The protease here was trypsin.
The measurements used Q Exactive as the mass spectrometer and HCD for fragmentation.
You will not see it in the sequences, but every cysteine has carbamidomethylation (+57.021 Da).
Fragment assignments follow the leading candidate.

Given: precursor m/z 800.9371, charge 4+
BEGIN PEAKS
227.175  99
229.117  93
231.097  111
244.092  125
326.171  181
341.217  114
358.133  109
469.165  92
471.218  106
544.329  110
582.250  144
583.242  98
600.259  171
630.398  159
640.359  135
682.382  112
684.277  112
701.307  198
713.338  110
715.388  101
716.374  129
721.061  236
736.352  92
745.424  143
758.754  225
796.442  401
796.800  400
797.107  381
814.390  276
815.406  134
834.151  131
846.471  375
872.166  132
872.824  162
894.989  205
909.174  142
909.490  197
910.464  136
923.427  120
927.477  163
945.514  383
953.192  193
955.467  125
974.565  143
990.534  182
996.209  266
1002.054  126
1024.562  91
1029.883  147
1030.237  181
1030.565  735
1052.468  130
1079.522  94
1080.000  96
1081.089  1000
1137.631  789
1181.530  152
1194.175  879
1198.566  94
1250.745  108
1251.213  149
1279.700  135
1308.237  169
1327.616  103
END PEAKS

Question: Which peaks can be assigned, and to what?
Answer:
630.398: y5
745.424: y6
846.471: y7
974.565: y8
544.329: y9++
894.989: y15++
945.514: y16++
1002.054: y17++
1030.565: y18++
1081.089: y19++
721.061: y19+++
1137.631: y20++
758.754: y20+++
1194.175: y21++
796.442: y21+++
834.151: y22+++
872.166: y23+++
953.192: y25+++
996.209: y26+++
1029.883: y27+++
701.307: b6
814.390: b7
927.477: b8
326.171: b3-H2O
684.277: b6-NH3
910.464: b8-NH3
227.175: internal II
229.117: internal VE
231.097: internal TE
244.092: internal DQ
341.217: internal NII
358.133: internal DQN
471.218: internal DQNI

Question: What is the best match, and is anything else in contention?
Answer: {"LTEDQNIIITGLTSEKVEELKTDTLLQR": "very strong, 99%"}

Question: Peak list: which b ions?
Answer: b6, b7 and b8.

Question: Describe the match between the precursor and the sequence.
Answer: Referenced to the computed m/z of 800.9370, the error is +0.2 ppm.